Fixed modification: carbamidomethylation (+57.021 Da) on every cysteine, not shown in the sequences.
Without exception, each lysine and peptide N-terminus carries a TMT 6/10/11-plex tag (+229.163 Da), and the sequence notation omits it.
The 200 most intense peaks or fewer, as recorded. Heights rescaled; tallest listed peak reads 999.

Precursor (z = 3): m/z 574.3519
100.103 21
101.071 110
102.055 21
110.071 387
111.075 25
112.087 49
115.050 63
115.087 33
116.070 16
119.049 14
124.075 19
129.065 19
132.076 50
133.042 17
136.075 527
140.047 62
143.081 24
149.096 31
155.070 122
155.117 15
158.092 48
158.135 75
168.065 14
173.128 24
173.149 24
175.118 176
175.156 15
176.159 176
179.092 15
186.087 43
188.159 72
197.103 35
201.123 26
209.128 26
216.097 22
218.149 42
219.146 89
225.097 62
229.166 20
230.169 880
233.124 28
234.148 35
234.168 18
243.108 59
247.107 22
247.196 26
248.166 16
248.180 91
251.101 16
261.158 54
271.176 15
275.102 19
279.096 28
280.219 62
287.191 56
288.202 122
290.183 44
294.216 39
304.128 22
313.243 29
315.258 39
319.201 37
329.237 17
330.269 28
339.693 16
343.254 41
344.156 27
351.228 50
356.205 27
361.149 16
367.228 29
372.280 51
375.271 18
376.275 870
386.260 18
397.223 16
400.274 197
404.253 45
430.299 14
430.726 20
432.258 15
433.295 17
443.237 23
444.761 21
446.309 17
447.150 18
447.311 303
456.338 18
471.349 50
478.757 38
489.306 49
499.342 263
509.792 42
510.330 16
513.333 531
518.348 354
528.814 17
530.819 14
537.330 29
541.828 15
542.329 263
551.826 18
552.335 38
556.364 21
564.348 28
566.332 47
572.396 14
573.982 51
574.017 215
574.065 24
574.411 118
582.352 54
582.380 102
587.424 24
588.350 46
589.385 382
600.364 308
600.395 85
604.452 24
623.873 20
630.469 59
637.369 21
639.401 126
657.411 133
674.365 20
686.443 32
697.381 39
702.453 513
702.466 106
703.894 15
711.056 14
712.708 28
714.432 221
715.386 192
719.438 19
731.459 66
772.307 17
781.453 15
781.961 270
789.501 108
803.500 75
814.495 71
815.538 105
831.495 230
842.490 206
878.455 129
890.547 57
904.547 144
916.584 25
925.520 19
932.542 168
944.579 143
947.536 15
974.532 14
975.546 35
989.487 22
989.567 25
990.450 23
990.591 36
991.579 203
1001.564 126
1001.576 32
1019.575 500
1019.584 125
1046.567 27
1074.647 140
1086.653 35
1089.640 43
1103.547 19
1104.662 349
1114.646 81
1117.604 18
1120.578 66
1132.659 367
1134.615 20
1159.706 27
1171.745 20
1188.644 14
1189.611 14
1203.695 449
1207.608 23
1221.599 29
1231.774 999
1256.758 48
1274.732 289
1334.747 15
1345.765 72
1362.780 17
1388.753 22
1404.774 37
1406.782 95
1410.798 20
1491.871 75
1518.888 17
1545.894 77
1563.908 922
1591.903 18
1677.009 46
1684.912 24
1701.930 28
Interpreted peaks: 102.055 (imm(E)) | 230.169 (intact tag) | 294.216 (b1++) | 376.275 (y1+) | 447.311 (y2+) | 518.348 (y3+) | 587.424 (b1+) | 589.385 (y4+) | 702.453 (b2+) | 702.466 (y5+) | 789.501 (y6+) | 803.500 (a3+) | 831.495 (b3+) | 890.547 (y7+) | 904.547 (a4+) | 932.542 (b4+) | 991.579 (a5+) | 1001.564 (b5-H2O+) | 1001.576 (y8-H2O+) | 1019.575 (b5+) | 1019.584 (y8+) | 1104.662 (a6+) | 1114.646 (b6-H2O+) | 1132.659 (b6+) | 1134.615 (y9+) | 1203.695 (b7+) | 1274.732 (b8+) | 1345.765 (b9+)
Leading candidate: KDETSLAAAK
Chance of being right: 99%
Modifications: only the fixed ones; Monoisotopic mass: 1720.0339 Da; Bonds covered: 9 of 9; Source protein: Rubisco LSMT substrate-binding domain-containing protein (NEMVEDRAFT_v1g246352, A7SND2); Location: 357-366; Precursor neutral mass: 1720.034 Da; Order not fixed by the main ion series: none

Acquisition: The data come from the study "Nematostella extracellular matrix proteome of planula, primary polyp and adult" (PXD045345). Sample organism: Nematostella vectensis. Recorded for this sample: material: decellularized mesoglea (extracellular matrix). Digest: trypsin. Tandem mass spectra were obtained on Q Exactive.